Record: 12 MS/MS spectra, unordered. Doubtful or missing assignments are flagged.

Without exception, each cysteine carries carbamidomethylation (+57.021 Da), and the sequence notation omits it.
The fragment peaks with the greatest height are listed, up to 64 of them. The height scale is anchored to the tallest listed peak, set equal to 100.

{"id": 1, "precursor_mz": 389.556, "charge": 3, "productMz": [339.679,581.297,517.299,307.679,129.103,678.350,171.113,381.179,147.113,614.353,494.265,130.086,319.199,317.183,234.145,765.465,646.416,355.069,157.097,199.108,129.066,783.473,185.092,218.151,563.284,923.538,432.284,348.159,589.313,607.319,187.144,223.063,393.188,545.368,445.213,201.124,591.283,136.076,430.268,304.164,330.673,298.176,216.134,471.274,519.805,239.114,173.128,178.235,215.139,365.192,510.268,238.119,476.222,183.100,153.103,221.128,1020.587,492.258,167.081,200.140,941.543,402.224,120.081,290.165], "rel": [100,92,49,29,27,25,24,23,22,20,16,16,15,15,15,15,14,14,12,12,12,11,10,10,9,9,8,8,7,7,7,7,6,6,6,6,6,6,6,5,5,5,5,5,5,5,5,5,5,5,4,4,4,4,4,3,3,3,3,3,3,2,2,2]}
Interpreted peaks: 147.113 (y1 +K) | 218.151 (y2 +A) | 319.199 (y3 +T) | 432.284 (y4 +I) | 545.368 (y5 +L) | 646.416 (y6 +T) | 783.473 (y7 +H) | 941.543 (y9 +SA) | 471.274 (y9(2+)) | 519.805 (y10(2+) +P) | 129.066 (b2 +GA) | 129.103 (y1-18) | 130.086 (y1-17) | 200.140 (y2-18) | 201.124 (y2-17) | 765.465 (y7-18) | 923.538 (y9-18) | 1020.587 (y10-18)
Match: GAPSAHTLITAK - very high

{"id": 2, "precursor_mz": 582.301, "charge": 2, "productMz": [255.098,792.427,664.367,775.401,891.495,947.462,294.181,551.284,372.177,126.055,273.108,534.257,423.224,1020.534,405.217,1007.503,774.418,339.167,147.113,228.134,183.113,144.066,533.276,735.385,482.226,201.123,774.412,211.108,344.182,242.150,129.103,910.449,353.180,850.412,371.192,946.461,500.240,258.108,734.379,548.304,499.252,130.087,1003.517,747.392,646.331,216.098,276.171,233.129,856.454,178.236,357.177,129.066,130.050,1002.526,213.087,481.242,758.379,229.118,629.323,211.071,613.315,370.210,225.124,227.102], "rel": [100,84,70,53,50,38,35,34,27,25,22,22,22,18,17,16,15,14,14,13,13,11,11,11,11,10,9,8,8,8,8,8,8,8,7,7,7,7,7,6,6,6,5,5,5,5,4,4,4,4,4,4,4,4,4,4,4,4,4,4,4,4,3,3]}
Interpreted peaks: 147.113 (y1 +K) | 294.181 (y2 +F) | 423.224 (y3 +E) | 551.284 (y4 +Q) | 664.367 (y5 +L) | 792.427 (y6 +Q) | 891.495 (y7 +V) | 1020.534 (y8 +E) | 144.066 (b1 +(ac)-T) | 273.108 (b2 +E) | 372.177 (b3 +V) | 500.240 (b4 +Q) | 613.315 (b5 +L) | 129.103 (y1-18) | 130.087 (y1-17) | 276.171 (y2-18) | 405.217 (y3-18) | 533.276 (y4-18) | 534.257 (y4-17) | 774.412 (y6-18) | 775.401 (y6-17) | 1002.526 (y8-18) | 1003.517 (y8-17) | 255.098 (b2-18) | 482.226 (b4-18) | 344.182 (a3) | 201.123 (internal-EV-28) | 211.108 (internal-EV-18) | 228.134 (internal-VQ) | 229.118 (internal-EV) | 242.150 (internal-QL) | 258.108 (internal-QE) | 339.167 (internal-EVQ-18) | 353.180 (internal-LQE-18) | 357.177 (internal-EVQ) | 370.210 (internal-QLQ) | 371.192 (internal-LQE) | 499.252 (internal-QLQE)
Match: (ac)-TEVQLQEFK - very high

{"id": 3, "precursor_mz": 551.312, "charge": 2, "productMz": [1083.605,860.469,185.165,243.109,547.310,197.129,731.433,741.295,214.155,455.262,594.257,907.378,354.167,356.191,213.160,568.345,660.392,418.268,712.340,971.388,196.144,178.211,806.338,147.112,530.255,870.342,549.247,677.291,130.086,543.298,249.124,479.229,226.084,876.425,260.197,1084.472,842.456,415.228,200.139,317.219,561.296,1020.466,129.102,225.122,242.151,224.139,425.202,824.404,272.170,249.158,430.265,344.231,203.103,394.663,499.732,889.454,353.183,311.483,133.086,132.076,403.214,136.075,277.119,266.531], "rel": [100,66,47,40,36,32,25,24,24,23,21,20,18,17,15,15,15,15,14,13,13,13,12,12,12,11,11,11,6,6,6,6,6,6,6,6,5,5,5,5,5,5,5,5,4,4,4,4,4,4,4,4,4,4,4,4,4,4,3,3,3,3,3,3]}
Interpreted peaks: 147.112 (y1 +K) | 260.197 (y2 +L) | 317.219 (y3 +G) | 418.268 (y4 +T) | 547.310 (y5 +E) | 660.392 (y6 +I) | 731.433 (y7 +A) | 860.469 (y8 +E) | 242.151 (b2 +QI) | 129.102 (y1-18) | 130.086 (y1-17) | 842.456 (y8-18) | 224.139 (b2-18) | 225.122 (b2-17) | 353.183 (b3-18) | 354.167 (b3-17) | 425.202 (b4-17) | 214.155 (a2)
Match: QIEAIETGLK - very high

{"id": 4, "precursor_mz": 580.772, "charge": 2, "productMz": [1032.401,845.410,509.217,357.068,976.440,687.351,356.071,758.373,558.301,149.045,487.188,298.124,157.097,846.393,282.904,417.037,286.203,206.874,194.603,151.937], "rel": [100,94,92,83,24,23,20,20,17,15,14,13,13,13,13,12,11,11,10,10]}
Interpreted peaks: 558.301 (y5) | 687.351 (y6 +E) | 758.373 (y7 +A) | 845.410 (y8 +S) | 976.440 (y9 +M) | 298.124 (b3-18) | 157.097 (a2)
Match: SPMSAETGQPR - very high

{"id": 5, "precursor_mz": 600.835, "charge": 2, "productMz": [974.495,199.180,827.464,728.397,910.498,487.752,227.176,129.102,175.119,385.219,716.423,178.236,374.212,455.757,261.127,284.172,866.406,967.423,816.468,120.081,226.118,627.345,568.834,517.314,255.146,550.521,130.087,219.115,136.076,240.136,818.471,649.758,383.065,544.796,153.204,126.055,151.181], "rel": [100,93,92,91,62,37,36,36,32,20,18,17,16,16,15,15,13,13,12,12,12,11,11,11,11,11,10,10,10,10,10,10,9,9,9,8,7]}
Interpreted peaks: 284.172 (y2 +HK) | 385.219 (y3 +T) | 627.345 (y5 +EI) | 728.397 (y6 +T) | 827.464 (y7 +V) | 974.495 (y8 +M(ox)) | 487.752 (y8(2+)) | 227.176 (b2 +LL) | 374.212 (b3 +M(ox)) | 129.102 (y1-18) | 130.087 (y1-17) | 910.498 (y8-64) | 455.757 (y8-64(2+)) | 199.180 (a2) | 568.834 (precursor-64(2+)) | 261.127 (internal-LM(ox))
Match: LLM(ox)VTEITHK - very high

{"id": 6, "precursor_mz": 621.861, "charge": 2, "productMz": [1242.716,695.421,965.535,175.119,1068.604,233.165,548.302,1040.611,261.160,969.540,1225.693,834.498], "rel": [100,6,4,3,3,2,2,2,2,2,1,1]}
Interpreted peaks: 175.119 (y1 +R) | 695.421 (y6) | 261.160 (b2 +FI) | 548.302 (b4 +MR) | 969.540 (b8) | 1068.604 (b9 +V) | 834.498 (y7-17) | 965.535 (y8-17) | 233.165 (a2) | 1040.611 (a9) | 1242.716 (precursor)
Match: FIMRPPQVVR - high

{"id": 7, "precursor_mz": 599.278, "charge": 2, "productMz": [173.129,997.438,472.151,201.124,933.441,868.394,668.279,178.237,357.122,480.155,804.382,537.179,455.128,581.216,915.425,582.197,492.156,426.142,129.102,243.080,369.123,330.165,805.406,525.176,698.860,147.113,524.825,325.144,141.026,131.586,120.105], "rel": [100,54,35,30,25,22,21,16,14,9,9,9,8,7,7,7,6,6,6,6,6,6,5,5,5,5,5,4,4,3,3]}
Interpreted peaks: 147.113 (y1 +K) | 668.279 (y5) | 868.394 (y7 +SI) | 997.438 (y8 +E) | 201.124 (b2 +SI) | 330.165 (b3 +E) | 129.102 (y1-18) | 933.441 (y8-64) | 173.129 (a2)
Match: SIESIMEM(ox)NK - low; else SIESIM(ox)EMNK - low
The peaks do not settle the modification site.

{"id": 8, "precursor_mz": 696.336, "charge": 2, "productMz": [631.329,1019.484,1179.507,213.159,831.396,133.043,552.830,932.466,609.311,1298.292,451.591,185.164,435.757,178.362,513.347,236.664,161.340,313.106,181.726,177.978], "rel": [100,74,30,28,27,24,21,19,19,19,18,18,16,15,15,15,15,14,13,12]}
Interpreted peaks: 631.329 (y5) | 831.396 (y7 +AE) | 932.466 (y8 +T) | 1019.484 (y9 +S) | 1179.507 (y10 +C) | 213.159 (b2 +VL) | 185.164 (a2) | 133.043 (immonium C(cam))
Match: VLCSTAEPQQMK - high

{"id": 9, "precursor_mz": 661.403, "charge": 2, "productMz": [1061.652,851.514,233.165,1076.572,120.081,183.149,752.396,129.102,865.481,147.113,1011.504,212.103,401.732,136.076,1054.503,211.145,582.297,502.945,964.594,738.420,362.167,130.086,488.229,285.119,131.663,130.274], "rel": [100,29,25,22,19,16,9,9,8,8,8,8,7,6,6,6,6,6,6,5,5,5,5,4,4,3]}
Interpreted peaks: 147.113 (y1 +K) | 738.420 (y6) | 851.514 (y7 +L) | 964.594 (y8 +I) | 1061.652 (y9 +P) | 129.102 (y1-18) | 130.086 (y1-17) | 233.165 (a2) | 183.149 (internal-LP-28) | 211.145 (internal-LP) | 120.081 (immonium F)
Match: FLPILQHNVLK - very high

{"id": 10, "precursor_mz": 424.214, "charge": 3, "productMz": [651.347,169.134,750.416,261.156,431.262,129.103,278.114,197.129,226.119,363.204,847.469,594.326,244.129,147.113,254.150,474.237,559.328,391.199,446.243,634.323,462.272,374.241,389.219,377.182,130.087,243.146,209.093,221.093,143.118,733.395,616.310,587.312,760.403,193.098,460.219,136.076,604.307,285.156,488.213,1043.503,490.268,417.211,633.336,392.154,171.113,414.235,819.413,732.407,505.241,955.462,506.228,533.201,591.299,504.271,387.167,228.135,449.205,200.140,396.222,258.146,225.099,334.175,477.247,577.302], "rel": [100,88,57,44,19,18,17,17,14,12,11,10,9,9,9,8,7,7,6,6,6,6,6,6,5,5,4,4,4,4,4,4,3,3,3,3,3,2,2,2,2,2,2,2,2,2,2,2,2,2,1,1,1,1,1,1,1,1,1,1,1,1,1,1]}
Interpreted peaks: 147.113 (y1 +K) | 504.271 (y4 +DLE) | 591.299 (y5 +S) | 819.413 (y7 +DL) | 1043.503 (y9 +SH) | 228.135 (b2 +NL) | 129.103 (y1-18) | 130.087 (y1-17) | 258.146 (y2-18) | 200.140 (a2)
Match: NLSHDLSDLEK - high

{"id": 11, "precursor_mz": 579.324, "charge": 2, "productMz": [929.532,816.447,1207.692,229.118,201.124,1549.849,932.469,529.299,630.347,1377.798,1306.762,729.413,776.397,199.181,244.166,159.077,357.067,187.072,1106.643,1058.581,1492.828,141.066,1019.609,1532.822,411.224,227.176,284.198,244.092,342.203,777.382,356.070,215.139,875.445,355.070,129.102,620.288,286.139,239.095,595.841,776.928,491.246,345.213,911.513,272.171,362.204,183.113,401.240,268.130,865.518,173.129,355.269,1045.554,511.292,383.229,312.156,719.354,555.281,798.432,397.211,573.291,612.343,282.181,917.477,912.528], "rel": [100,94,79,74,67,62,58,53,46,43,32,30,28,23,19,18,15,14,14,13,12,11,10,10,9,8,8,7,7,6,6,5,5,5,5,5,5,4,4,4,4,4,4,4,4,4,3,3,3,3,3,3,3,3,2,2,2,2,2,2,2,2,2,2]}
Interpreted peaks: 244.166 (y2 +PK) | 345.213 (y3 +T) | 529.299 (y5 +PS) | 630.347 (y6 +T) | 729.413 (y7 +V) | 816.447 (y8 +S) | 929.532 (y9 +L) | 1058.581 (y10 +E) | 229.118 (b2 +VE) | 342.203 (b3 +L) | 129.102 (y1-18) | 511.292 (y5-18) | 798.432 (y8-18) | 911.513 (y9-18) | 411.224 (b4-18) | 201.124 (a2) | 268.130 (internal-TPS-18) | 286.139 (internal-TPS) | 401.240 (internal-LSVT)
Match: VELSVTPSTPK - very high

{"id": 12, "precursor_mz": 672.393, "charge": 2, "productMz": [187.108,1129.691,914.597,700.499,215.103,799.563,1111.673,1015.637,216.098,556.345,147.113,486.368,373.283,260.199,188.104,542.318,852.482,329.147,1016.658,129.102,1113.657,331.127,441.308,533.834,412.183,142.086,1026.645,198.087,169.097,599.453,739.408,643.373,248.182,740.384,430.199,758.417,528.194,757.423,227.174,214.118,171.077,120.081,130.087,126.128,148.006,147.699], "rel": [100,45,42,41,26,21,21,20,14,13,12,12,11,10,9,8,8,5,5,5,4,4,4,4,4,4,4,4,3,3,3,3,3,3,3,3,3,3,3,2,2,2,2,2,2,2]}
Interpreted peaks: 147.113 (y1 +K) | 260.199 (y2 +L) | 373.283 (y3 +L) | 486.368 (y4 +L) | 599.453 (y5 +L) | 700.499 (y6 +T) | 799.563 (y7 +V) | 914.597 (y8 +D) | 1015.637 (y9 +T) | 1129.691 (y10 +N) | 215.103 (b2 +DV) | 329.147 (b3 +N) | 430.199 (b4 +T) | 129.102 (y1-18) | 130.087 (y1-17) | 1111.673 (y10-18) | 556.345 (y10-18(2+)) | 412.183 (b4-18) | 528.194 (b5-17) | 187.108 (a2) | 188.104 (internal-NT-28) | 198.087 (internal-NT-18) | 214.118 (internal-VN) | 216.098 (internal-NT) | 331.127 (internal-NTD) | 441.308 (internal-TLLL)
Match: DVNTDVTLLLLK - very high

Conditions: The study's record names Spodoptera frugiperda and Trichoplusia ni. Digestion was done with trypsin. Where isotope peaks gave a fragment's charge, it was converted to its singly charged m/z.